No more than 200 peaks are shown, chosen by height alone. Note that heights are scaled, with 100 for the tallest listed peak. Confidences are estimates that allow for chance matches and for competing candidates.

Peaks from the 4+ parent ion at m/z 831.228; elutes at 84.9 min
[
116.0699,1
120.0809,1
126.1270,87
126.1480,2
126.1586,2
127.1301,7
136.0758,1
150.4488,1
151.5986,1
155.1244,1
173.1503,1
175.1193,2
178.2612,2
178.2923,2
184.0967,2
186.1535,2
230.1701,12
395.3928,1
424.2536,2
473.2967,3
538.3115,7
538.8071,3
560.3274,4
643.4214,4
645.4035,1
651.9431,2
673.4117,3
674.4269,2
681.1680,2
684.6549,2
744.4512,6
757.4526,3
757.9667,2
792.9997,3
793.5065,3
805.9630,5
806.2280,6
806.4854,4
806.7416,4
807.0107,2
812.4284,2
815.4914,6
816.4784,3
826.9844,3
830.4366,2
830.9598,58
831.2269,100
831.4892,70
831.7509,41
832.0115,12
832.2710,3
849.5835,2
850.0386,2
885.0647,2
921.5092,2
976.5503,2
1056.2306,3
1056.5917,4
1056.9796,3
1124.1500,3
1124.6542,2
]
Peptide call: (tmt)-SGVSLAALK(tmt)K(succ)ALAAAGYDVEK(tmt)NNSR with an M+1 precursor
How sure: fairly high
PTMs: a TMT 6/10/11-plex tag on the N-terminus, a TMT 6/10/11-plex tag on K9, succinylation on K10 and a TMT 6/10/11-plex tag on K21 | Chemical formula: C137[13C]12H249N36[15N]3O45 | Calculated monoisotopic mass: 3319.8708 Da | Observed mass: 3320.883 Da (M+1 peak) | Stretches of unproven order: S1-V3, L8-K9, K10-A11, A14-D18, K21-S24
Peak annotations:
| m/z | ion |
|---|---|
| 175.1193 | y_1 |
| 424.2536 | y_5++ |
| 976.5503 | y_6 |
| 538.3115 | y_7++ |
| 812.4284 | y_13++ |
| 473.2967 | b_3 |
| 560.3274 | b_4 |
| 673.4117 | b_5 |
| 744.4512 | b_6 |
| 815.4914 | b_7 |
| 643.4214 | b_9++ |
| 792.9997 | b_11++ |
| 885.0647 | b_13++ |
| 136.0758 | imm. Y |
| 230.1701 | cleaved tag |
| 126.1270 | reporter |
| 127.1301 | reporter |
| 793.5065 | b_11++ iso1 |

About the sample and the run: The study covers Homo sapiens and Rattus norvegicus. The sample was digested using Arg-C. Measured on Orbitrap Fusion Lumos (HCD).